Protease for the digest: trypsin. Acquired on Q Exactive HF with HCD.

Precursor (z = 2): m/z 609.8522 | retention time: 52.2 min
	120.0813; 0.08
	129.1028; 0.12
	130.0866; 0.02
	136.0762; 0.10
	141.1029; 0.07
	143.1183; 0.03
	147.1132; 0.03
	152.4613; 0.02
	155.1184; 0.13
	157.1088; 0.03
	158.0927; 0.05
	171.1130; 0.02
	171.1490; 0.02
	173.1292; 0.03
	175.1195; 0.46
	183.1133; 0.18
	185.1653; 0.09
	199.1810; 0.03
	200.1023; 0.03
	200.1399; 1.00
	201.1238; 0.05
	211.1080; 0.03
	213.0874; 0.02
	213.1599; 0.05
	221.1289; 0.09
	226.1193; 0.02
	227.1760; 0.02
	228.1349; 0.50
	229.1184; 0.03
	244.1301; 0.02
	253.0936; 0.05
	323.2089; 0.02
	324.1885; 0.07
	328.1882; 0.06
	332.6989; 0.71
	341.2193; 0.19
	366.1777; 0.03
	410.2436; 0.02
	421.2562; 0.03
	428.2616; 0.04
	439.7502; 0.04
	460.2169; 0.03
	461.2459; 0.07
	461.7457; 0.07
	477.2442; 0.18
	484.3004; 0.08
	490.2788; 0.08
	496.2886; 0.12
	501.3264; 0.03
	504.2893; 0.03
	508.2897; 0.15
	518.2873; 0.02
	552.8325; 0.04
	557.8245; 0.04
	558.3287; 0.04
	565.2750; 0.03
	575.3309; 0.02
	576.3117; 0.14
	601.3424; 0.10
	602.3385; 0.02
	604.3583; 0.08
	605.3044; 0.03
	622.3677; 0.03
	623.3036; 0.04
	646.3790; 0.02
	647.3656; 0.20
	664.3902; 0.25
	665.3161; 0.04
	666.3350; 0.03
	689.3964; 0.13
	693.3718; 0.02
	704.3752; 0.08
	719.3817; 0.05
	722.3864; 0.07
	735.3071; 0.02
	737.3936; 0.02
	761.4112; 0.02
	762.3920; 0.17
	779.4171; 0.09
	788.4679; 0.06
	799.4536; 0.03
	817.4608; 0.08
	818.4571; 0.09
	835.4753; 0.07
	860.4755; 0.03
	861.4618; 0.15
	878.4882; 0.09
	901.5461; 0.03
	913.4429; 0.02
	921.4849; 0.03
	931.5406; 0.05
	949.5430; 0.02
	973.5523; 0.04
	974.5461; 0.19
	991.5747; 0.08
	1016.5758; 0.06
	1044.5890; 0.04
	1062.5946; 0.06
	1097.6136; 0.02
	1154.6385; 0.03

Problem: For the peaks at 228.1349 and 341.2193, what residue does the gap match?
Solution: It works out to 113.0844, which fits leucine or isoleucine (L/I) (residue mass 113.0841).

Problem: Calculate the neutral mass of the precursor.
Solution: It is 1217.690 Da, since (m/z − 1.00728) × 2 gives that value.

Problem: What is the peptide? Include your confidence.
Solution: NILVDYGLRR
ID confidence: 0.99
Not ruled out: nothing close

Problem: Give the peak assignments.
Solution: 136.0762 (Y immonium); 143.1183 (int GL-CO); 157.1088 (y1-H2O); 158.0927 (y1-NH3); 171.1130 (int GL); 175.1195 (y1); 185.1653 (int LV-CO); 199.1810 (int IL-CO); 200.1399 (a2); 211.1080 (b2-NH3); 213.1599 (int LV); 227.1760 (int IL); 228.1349 (b2); 323.2089 (b3-H2O); 328.1882 (int LVD); 332.6989 (y5 2+); 341.2193 (b3); 439.7502 (y7 2+); 484.3004 (y4-NH3); 490.2788 (int YGLR); 496.2886 (y8 2+); 501.3264 (y4); 552.8325 (y9 2+); 601.3424 (p-NH3 2+); 647.3656 (y5-NH3); 664.3902 (y5); 761.4112 (y6-H2O); 762.3920 (y6-NH3); 779.4171 (y6); 860.4755 (y7-H2O); 861.4618 (y7-NH3); 878.4882 (y7); 973.5523 (y8-H2O); 974.5461 (y8-NH3); 991.5747 (y8); 1044.5890 (b9)

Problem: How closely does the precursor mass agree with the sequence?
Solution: +1.5 ppm, based on a calculated m/z of 609.8513.

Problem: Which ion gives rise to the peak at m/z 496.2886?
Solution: That's y8 2+ at m/z 496.2886, in other words the last 8 residues (LVDYGLRR), charge 2+.

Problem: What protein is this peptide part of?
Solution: Acetyl-CoA carboxylase 2 (ACACB, O00763), residues 1451 to 1460.